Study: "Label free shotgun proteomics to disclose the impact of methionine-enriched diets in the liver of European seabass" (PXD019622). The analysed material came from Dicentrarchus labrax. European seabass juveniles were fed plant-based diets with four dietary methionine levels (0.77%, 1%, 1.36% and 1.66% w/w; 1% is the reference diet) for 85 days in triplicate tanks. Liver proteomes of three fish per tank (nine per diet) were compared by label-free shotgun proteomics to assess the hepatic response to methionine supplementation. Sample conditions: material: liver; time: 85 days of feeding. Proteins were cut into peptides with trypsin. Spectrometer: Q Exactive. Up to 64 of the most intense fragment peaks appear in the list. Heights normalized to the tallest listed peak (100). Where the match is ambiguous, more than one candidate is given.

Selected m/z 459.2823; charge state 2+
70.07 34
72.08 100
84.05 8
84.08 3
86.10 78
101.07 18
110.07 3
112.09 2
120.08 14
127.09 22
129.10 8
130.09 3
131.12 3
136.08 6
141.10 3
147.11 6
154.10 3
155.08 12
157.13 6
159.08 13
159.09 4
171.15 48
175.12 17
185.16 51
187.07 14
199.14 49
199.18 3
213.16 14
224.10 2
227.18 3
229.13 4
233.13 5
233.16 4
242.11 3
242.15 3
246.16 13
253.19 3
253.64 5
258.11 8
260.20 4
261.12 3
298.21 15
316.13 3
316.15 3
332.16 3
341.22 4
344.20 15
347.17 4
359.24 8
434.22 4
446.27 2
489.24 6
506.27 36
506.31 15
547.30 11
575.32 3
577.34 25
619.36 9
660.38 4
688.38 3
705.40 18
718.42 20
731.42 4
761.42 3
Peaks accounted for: 175.12 -> y1 +R; 246.16 -> y2 +A; 359.24 -> y3 +I; 506.31 -> y4 +F; 577.34 -> y5 +A; 705.40 -> y6 +Q; 213.16 -> b2 +VL; 341.22 -> b3 +Q; 229.13 -> y2-NH3; 688.38 -> y6-NH3; 185.16 -> a2; 242.15 -> internal LQ; 347.17 -> internal QAF; 72.08 -> imm(V); 84.05 -> imm(Q-NH3); 86.10 -> imm(L/I); 101.07 -> imm(Q); 112.09 -> imm(R-NH3); 120.08 -> imm(F)
Match: VLQAFIAR - 99%
Mods: none; Elemental formula: C43H72N12O10; Calculated mass: 916.5494 Da; Precursor error: +0.7 ppm; Matched intensity: 48%; Bonds covered: 6 of 7; Protein: Isoleucine--tRNA ligase, mitochondrial (iars2, A0A8C4GS66); Residues: 811-818; Measured neutral mass: 916.550 Da; Order not shown by the fragments: V1-L2
Likely co-fragmented peptide: GPSVEWIK, 2+, precursor 458.25. Ions: 147.11 -> y1; 155.08 -> b2; 242.11 -> b3; 260.20 -> y2; 446.27 -> y3; 575.32 -> y4; 761.42 -> y6